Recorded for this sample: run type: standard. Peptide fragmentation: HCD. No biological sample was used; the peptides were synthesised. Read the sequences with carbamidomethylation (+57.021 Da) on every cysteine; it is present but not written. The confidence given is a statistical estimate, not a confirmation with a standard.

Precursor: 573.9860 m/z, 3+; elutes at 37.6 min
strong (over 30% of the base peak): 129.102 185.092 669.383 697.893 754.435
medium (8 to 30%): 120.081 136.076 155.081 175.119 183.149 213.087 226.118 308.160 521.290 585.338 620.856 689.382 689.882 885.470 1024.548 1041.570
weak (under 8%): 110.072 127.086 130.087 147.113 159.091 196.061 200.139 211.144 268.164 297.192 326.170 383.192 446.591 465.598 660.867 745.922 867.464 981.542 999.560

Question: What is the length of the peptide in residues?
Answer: Length: 14 residues.

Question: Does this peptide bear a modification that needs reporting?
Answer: Modifications to report: none.

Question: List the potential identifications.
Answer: {"DPLGPAKPQWLWRR": "very high"}

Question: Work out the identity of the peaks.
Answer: [(127.086, "internal-GP-CO"), (155.081, "internal-GP"), (159.091, "Imm-W"), (175.119, "y1"), (183.149, "internal-PL-CO"), (185.092, "a2"), (200.139, "internal-AK"), (211.144, "internal-PL"), (213.087, "b2"), (226.118, "internal-PQ"), (268.164, "internal-PLG"), (297.192, "internal-PAK"), (308.160, "b3-H2O"), (326.170, "b3"), (383.192, "b4"), (465.598, "y11+++"), (521.290, "y7++"), (585.338, "y8++"), (620.856, "y9++"), (660.867, "y10-NH3++"), (669.383, "y10++"), (689.382, "y11-NH3++"), (689.882, "y11-NH3++ iso1"), (697.893, "y11++"), (745.922, "y12-NH3++"), (754.435, "y12++"), (867.464, "internal-PQWLWR"), (1024.548, "y7-NH3"), (1041.570, "y7")]